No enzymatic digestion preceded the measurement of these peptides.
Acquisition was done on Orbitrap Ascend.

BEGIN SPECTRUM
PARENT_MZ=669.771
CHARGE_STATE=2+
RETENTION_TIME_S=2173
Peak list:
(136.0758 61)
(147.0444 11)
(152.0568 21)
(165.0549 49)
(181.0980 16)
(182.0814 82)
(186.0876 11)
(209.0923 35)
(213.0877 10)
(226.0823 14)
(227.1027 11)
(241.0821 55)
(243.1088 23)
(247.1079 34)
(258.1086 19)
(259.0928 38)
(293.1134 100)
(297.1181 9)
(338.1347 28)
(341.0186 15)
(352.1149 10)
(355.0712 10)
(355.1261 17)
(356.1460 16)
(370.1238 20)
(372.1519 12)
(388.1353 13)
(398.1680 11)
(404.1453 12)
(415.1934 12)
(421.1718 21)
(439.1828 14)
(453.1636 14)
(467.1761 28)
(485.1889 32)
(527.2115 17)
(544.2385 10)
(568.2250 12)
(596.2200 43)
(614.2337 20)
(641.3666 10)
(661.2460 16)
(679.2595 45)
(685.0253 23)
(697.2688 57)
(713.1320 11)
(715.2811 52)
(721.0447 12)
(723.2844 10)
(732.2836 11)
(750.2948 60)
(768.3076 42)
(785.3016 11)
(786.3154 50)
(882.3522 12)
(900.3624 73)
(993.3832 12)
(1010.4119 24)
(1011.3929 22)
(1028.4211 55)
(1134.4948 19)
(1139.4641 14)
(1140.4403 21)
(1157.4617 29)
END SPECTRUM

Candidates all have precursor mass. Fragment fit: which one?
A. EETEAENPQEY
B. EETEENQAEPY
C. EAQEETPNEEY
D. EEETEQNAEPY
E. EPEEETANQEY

The answer is EPEEETANQEY, option E. Ion matches (b and y): 6 for A, 3 for B, 4 for C, 4 for D and 11 for E.

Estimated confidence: confident
Annotated peaks: 182.0814 -> y1, 439.1828 -> y3, 227.1027 -> b2, 356.1460 -> b3, 485.1889 -> b4, 614.2337 -> b5, 715.2811 -> b6, 786.3154 -> b7, 900.3624 -> b8, 1028.4211 -> b9, 1157.4617 -> b10, 293.1134 -> y2-H2O, 421.1718 -> y3-H2O, 209.0923 -> b2-H2O, 338.1347 -> b3-H2O, 467.1761 -> b4-H2O, 596.2200 -> b5-H2O, 697.2688 -> b6-H2O, 768.3076 -> b7-H2O, 882.3522 -> b8-H2O, 1010.4119 -> b9-H2O, 1011.3929 -> b9-NH3, 1139.4641 -> b10-H2O, 1140.4403 -> b10-NH3, 186.0876 -> internal-AN, 241.0821 -> internal-EE-H2O, 243.1088 -> internal-NQ, 258.1086 -> internal-QE, 259.0928 -> internal-EE, 370.1238 -> internal-EEE-H2O, 372.1519 -> internal-NQE, 388.1353 -> internal-EEE, 415.1934 -> internal-TANQ, 136.0758 -> immonium Y